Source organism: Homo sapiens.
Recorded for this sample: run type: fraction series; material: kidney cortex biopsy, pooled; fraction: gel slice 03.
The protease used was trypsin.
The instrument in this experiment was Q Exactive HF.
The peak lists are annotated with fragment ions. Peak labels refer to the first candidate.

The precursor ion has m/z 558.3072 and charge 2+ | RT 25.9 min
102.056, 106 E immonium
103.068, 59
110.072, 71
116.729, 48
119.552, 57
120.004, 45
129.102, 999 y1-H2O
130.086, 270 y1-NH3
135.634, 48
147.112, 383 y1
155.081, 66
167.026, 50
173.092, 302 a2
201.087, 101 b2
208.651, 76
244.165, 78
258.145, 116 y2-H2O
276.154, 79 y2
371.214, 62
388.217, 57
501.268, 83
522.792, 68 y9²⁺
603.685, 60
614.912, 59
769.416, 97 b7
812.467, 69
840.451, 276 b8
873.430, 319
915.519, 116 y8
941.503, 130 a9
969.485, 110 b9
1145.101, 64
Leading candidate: AEAERVLAEK
P(correct): 99%
Competing matches: nothing close
Modified residues: none
Calculated mass: 1114.5982 Da
Precursor error: +1.4 ppm
Share of listed intensity explained: 70%
Backbone bonds with an ion: 5 of 9
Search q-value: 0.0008
Measured neutral mass: 1114.600 Da
Residues whose order the peaks leave open: A3-L7